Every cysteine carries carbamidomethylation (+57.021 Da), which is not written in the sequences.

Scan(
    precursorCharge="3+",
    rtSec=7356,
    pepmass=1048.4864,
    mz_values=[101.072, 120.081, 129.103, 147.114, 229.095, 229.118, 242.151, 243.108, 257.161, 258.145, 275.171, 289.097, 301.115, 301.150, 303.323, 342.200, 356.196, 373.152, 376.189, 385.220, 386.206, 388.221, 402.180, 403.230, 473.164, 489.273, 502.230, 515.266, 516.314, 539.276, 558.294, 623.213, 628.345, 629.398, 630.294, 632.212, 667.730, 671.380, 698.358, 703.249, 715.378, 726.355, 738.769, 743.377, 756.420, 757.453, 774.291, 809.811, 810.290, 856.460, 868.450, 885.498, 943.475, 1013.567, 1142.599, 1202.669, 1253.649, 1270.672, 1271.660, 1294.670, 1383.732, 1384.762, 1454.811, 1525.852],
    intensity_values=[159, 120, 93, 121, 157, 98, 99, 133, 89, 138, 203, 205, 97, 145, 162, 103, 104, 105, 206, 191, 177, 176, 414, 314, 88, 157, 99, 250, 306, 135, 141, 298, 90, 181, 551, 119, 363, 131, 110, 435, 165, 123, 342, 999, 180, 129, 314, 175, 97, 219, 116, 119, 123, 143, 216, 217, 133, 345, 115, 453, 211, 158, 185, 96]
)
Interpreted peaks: y1 at 147.114; y2 at 275.171; y3 at 403.230; y4 at 516.314; y5 at 629.398; y6 at 757.453; y7 at 885.498; y8 at 1013.567; y9 at 1142.599; y10 at 1270.672; y11 at 1383.732; y12 at 1454.811; y13 at 1525.852; b2 at 229.095; b4 at 473.164; y1-H2O at 129.103; y2-H2O at 257.161; y2-NH3 at 258.145; y3-H2O at 385.220; y3-NH3 at 386.206; y10-NH3 at 1253.649; internal-ASAA at 301.150; Q immonium at 101.072
Best match: NNDEDDDDTASAAAAAAAAIQEQQQLLQQK - 99%
Modifications: none; Chemical formula: C126H203N39O55; Precursor mass error: +2.8 ppm; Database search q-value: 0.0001

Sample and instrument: Peptides were generated by digestion with trypsin. Spectra were acquired by HCD fragmentation.